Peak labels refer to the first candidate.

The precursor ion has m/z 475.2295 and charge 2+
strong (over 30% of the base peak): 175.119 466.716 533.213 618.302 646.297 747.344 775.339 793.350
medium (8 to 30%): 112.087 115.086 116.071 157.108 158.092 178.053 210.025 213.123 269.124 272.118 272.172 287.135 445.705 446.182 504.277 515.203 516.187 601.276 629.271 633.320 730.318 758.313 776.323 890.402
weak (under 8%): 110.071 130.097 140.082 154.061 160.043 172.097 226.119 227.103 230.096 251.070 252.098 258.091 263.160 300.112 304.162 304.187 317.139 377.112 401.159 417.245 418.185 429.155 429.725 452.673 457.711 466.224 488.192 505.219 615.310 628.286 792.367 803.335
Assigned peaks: 175.119 is y1 +R, 304.162 is y2 +E, 417.245 is y3 +L, 504.277 is y4 +S, 633.320 is y5 +E, 793.350 is y6 +C[+57.0215], 317.139 is b2 +RC[+57.0215], 446.182 is b3 +E, 533.213 is b4 +S, 646.297 is b5 +L, 775.339 is b6 +E, 157.108 is y1-H2O, 158.092 is y1-NH3, 287.135 is y2-NH3, 615.310 is y5-H2O, 776.323 is y6-NH3, 300.112 is b2-NH3, 429.155 is b3-NH3, 515.203 is b4-H2O, 516.187 is b4-NH3, 628.286 is b5-H2O, 629.271 is b5-NH3, 758.313 is b6-NH3, 418.185 is a3, 505.219 is a4, 618.302 is a5, 747.344 is a6, 466.224 is precursor-H2O(2+), 466.716 is precursor-NH3(2+), 377.112 is internal-C[+57.0215]ES, 112.087 is immonium R-NH3
ID: RC[+57.0215]ESLER (prob. 99%)
Elemental formula: C36H64N14O14S; Monoisotopic mass: 948.4447 Da; Error: -0.3 ppm; Matched intensity: 73%; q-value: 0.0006; Precursor neutral mass: 948.444 Da

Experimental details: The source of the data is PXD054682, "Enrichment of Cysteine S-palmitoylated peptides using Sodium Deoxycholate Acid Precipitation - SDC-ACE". The study covers Acyrthosiphon pisum and Mus musculus. Sample details: material: tissue membrane protein fraction (pooled TMT mix of six tissues); tmt channels: kidney, heart, brain, liver, brown adipose tissue, white adipose tissue (2 replicates each), tissue mixture; extract: SDC-ACE enriched de-palmitoylated peptides; method: TMTpro labelling, high pH RP fractionation, Orbitrap Exploris 480, HCD; fraction: high pH fraction 01. Digestion enzyme: trypsin. Fragment ions were generated by HCD.